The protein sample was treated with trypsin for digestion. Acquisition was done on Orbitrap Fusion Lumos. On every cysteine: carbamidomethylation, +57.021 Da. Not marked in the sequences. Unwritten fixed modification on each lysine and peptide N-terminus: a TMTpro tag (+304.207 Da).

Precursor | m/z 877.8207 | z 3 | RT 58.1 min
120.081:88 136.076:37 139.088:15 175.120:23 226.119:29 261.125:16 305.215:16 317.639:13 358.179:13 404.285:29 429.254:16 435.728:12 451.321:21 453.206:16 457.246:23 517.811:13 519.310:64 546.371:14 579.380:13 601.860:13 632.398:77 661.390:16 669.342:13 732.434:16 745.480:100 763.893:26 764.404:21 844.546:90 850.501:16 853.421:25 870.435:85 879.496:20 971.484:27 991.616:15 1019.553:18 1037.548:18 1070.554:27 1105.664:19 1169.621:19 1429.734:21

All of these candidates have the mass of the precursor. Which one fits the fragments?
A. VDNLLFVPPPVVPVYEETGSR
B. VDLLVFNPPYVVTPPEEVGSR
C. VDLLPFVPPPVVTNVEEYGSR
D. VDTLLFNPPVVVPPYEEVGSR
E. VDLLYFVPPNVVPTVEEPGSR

It's B: VDLLVFNPPYVVTPPEEVGSR.

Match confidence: very strong, 99%
Assignments:
745.480: b4
844.546: b5
120.081: immonium F
870.435: y8
632.398: b3
519.310: b2
136.076: immonium Y
404.285: b1
971.484: y9
1070.554: y10
763.893: y14^2
175.120: y1
457.246: int. PPYV
1429.734: y13
1105.664: b7
1169.621: y11
261.125: int. PY
305.215: tag ion
991.616: b6
358.179: int. PPY